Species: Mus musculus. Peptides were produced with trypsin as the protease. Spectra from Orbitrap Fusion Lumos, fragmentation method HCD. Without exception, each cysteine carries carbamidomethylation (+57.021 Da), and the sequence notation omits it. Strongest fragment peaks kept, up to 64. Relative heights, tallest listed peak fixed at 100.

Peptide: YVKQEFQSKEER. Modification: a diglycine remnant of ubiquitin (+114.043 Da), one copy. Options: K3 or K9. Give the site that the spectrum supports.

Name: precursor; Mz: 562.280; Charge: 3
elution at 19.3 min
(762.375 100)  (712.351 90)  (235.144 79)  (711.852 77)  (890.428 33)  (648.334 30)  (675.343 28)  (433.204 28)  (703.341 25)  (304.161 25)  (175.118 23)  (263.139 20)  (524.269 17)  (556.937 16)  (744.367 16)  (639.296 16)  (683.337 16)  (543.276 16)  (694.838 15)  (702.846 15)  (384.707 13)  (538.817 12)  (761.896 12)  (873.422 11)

The modification lies on K9, hence YVKQEFQSK(gg)EER. Looking at y(4) at 675.343 and y(6) at 890.428, the match is with K9, not with K3.

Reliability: very high, 99%
Fragment annotation: 175.118: y(1), 235.144: a(2), 263.139: b(2), 304.161: y(2), 433.204: y(3), 639.296: y(9)-NH3 2+, 648.334: b(5), 675.343: y(4), 702.846: y(10)-H2O 2+, 703.341: y(10)-NH3 2+, 711.852: y(10) 2+, 712.351: y(10) 2+ iso1, 744.367: y(5)-H2O, 762.375: y(5), 890.428: y(6)